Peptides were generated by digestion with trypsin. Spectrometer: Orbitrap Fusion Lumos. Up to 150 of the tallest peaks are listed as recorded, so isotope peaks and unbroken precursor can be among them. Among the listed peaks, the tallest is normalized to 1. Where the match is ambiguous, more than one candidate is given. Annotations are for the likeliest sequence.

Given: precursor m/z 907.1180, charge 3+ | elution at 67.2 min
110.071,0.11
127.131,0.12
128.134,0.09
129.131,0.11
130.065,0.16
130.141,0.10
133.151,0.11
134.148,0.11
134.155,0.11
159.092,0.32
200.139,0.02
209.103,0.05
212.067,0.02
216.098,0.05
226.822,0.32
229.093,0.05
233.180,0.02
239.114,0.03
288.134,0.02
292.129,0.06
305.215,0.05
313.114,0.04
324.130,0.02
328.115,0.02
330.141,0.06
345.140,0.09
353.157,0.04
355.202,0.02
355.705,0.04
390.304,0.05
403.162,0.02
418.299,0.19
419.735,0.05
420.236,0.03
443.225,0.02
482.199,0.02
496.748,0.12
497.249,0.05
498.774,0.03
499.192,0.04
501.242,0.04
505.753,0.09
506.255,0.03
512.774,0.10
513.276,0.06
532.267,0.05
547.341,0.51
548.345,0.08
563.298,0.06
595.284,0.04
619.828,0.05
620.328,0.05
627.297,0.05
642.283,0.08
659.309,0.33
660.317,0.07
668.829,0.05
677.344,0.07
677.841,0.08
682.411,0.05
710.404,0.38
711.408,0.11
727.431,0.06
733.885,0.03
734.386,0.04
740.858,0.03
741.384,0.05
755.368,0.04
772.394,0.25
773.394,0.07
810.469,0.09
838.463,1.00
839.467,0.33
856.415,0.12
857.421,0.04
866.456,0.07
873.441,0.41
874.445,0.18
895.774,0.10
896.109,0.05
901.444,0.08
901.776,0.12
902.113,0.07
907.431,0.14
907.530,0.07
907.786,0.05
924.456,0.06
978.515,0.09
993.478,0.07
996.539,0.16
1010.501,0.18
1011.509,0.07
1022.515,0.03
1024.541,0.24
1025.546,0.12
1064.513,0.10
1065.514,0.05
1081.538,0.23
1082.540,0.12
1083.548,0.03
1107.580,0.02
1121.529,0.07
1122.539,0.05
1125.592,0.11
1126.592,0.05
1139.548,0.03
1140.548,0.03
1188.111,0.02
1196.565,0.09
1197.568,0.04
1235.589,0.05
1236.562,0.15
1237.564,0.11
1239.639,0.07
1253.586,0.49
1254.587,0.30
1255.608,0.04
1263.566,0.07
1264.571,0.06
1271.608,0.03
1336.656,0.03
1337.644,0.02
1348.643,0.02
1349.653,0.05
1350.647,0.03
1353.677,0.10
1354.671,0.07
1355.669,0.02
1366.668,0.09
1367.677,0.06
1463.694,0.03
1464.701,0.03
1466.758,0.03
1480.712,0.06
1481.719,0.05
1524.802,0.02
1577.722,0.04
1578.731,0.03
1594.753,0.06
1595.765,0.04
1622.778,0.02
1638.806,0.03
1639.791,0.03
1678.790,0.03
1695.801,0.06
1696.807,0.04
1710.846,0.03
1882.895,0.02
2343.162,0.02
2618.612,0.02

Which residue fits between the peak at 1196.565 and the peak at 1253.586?
The spacing of 57.021 matches glycine (G), whose residue mass is 57.021.

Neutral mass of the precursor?
That works out to 2718.332 Da: (m/z − 1.00728) × 3.

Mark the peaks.
* 345.140 = y3
* 501.242 = y4
* 659.309 = y6
* 772.394 = y7
* 873.441 = y8
* 1010.501 = y9
* 505.753 = y9 2+
* 1081.538 = y10
* 1196.565 = y11
* 1253.586 = y12
* 627.297 = y12 2+
* 1366.668 = y13
* 1480.712 = y14
* 740.858 = y14 2+
* 1594.753 = y15
* 1695.801 = y16
* 418.299 = b1
* 547.341 = b2
* 710.404 = b3
* 838.463 = b4
* 1024.541 = b5
* 1125.592 = b6
* 1239.639 = b7
* 1353.677 = b8
* 1466.758 = b9
* 1638.806 = b11
* 1188.111 = b18 2+
* 328.115 = y3-NH3
* 642.283 = y6-NH3
* 755.368 = y7-NH3
* 856.415 = y8-NH3
* 993.478 = y9-NH3
* 496.748 = y9-H2O 2+
* 1064.513 = y10-NH3
* 532.267 = y10-H2O 2+
* 1236.562 = y12-NH3
* 1349.653 = y13-NH3
* 1463.694 = y14-NH3
* 1577.722 = y15-NH3
* 1678.790 = y16-NH3
* 1107.580 = b6-H2O
* 1336.656 = b8-NH3
* 1022.515 = b15-NH3 2+
* 390.304 = a1
* 682.411 = a3
* 810.469 = a4
* 996.539 = a5
* 901.444 = parent-NH3 3+
* 209.103 = int(AH)
* 216.098 = int(TN)
* 229.093 = int(NN)
* 239.114 = int(HT)
* 288.134 = int(WT)
* 292.129 = int(YQ)
* 324.130 = int(DAH)
* 330.141 = int(TNN)
* 443.225 = int(TNNI)
* 110.071 = H immonium
* 159.092 = W immonium
* 305.215 = tag ion
* 127.131 = tag reporter
* 128.134 = tag reporter
* 129.131 = tag reporter
* 130.141 = tag reporter
* 133.151 = tag reporter
* 134.148 = tag reporter
* 134.155 = tag reporter
* 497.249 = y9-H2O 2+ iso1
* 506.255 = y9 2+ iso1
* 548.345 = b2 iso1
* 660.317 = y6 iso1
* 711.408 = b3 iso1
* 773.394 = y7 iso1
* 839.467 = b4 iso1
* 857.421 = y8-NH3 iso1
* 874.445 = y8 iso1
* 901.776 = parent-NH3 3+ iso1
* 902.113 = parent-NH3 3+ iso2
* 1011.509 = y9 iso1
* 1025.546 = b5 iso1
* 1065.514 = y10-NH3 iso1
* 1082.540 = y10 iso1
* 1083.548 = y10 iso2
* 1126.592 = b6 iso1
* 1197.568 = y11 iso1
* 1237.564 = y12-NH3 iso1
* 1254.587 = y12 iso1
* 1350.647 = y13-NH3 iso1
* 1354.671 = b8 iso1
* 1355.669 = b8 iso2
* 1367.677 = y13 iso1
* 1464.701 = y14-NH3 iso1
* 1481.719 = y14 iso1
* 1578.731 = y15-NH3 iso1
* 1595.765 = y15 iso1
* 1696.807 = y16 iso1

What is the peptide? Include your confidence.
(+304.21)-LEYQWTNNIGDAHTIGTRPDN
Probability correct: 0.99

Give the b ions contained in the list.
b1, b2, b3, b4, b5, b6, b7, b8, b9, b11 and b18.

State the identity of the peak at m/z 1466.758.
Identity of m/z 1466.758: b9 - the first 9 residues (LEYQWTNNI), charge 1+.

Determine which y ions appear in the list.
y3, y4, y6, y7, y8, y9, y10, y11, y12, y13, y14, y15 and y16.

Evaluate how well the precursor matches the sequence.
Theory gives m/z 907.1180; the error is then 0.0 ppm.